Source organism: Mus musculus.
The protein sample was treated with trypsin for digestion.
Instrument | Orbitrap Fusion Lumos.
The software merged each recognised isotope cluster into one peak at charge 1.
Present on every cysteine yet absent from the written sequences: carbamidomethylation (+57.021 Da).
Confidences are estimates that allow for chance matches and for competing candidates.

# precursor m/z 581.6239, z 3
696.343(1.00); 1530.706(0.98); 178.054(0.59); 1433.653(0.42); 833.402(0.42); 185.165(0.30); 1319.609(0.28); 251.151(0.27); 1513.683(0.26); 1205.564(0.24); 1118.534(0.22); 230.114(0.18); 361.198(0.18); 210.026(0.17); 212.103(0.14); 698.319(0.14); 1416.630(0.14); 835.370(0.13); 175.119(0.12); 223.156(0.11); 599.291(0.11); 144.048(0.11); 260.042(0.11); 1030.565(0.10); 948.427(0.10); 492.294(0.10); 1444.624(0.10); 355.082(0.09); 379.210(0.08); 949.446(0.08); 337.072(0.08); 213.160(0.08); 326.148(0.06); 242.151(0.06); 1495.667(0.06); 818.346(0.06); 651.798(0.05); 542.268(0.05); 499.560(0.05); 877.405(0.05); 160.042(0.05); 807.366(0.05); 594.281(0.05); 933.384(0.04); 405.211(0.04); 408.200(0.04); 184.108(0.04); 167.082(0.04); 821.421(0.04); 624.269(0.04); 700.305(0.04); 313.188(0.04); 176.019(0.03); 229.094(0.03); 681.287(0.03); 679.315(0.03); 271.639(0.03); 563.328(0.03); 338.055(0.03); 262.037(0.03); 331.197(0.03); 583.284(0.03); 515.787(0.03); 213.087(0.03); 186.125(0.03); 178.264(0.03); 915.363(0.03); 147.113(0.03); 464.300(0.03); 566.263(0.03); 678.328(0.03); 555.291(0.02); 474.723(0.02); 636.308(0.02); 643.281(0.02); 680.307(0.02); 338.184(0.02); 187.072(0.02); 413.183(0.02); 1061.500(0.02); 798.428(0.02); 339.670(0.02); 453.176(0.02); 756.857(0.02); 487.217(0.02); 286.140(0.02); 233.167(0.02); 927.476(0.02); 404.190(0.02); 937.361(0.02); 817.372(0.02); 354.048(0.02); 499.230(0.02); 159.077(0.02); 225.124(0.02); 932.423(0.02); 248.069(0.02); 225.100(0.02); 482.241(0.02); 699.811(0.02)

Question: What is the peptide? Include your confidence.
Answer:
  VLPNNSGIDHPGHTER - 0.99

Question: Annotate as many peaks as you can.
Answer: y1+ = 175.119, internal-PN-CO = 184.108, a2+ = 185.165, internal-PN = 212.103, b2+ = 213.160, internal-NN = 229.094, y4++ = 271.639, internal-GID = 286.140, internal-PNN = 326.148, y6-H2O++ = 339.670, y3+ = 405.211, y7-H2O++ = 408.200, y8++ = 474.723, y4+ = 542.268, internal-PNNSGI = 583.284, y11-H2O++ = 594.281, y5+ = 599.291, y12-NH3++ = 651.798, y6-H2O+ = 678.328, y6-NH3+ = 679.315, y6+ = 696.343, y14-H2O++ = 756.857, y7+ = 833.402, y8+ = 948.427, y10+ = 1118.534, y11+ = 1205.564, y12+ = 1319.609, y13-NH3+ = 1416.630, y13+ = 1433.653, y14-NH3+ = 1513.683, y14+ = 1530.706

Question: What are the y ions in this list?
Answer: y1, y3, y4, y5, y6, y7, y8, y10, y11, y12, y13 and y14.

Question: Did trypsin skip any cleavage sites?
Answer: Zero missed sites.

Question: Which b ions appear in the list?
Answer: b2.

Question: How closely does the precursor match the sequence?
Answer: Referenced to the computed m/z of 581.6238, the error is +0.2 ppm.